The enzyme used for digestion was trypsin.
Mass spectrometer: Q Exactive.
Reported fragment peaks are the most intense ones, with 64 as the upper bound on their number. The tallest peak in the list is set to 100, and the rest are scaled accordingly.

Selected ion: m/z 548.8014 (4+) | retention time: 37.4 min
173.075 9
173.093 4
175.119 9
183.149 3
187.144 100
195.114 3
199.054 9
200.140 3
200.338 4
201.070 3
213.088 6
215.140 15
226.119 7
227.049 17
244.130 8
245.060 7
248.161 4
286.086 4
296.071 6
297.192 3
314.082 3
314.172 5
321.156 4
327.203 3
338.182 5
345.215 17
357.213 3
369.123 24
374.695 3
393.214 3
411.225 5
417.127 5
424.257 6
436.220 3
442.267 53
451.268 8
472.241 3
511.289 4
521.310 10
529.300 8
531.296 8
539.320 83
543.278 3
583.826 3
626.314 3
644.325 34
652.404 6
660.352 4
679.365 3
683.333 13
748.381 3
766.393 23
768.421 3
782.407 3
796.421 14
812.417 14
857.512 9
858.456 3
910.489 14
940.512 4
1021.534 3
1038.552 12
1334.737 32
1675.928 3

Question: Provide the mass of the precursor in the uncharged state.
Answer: Neutral mass: 2191.176 Da; formula: (m/z − 1.00728) × 4.

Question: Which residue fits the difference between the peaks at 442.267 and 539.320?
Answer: The residue matching the gap of 97.053 is proline (P), residue mass 97.053.

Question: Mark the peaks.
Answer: 248.161 -> y2, 345.215 -> y3, 442.267 -> y4, 539.320 -> y5, 652.404 -> y6, 910.489 -> y8, 1038.552 -> y9, 583.826 -> y10²⁺, 1334.737 -> y12, 215.140 -> b2, 858.456 -> b8, 327.203 -> y3-H2O, 424.257 -> y4-H2O, 521.310 -> y5-H2O, 187.144 -> a2, 173.093 -> int(TA), 195.114 -> int(PP), 200.140 -> int(AK), 213.088 -> int(DP), 244.130 -> int(DK), 297.192 -> int(PAK), 357.213 -> int(DKL), 393.214 -> int(PPPT), 472.241 -> int(DKLD), 683.333 -> int(PAKQEE)

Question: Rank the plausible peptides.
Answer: {"TLTADKLDPAKQEELPPPTK": 0.99}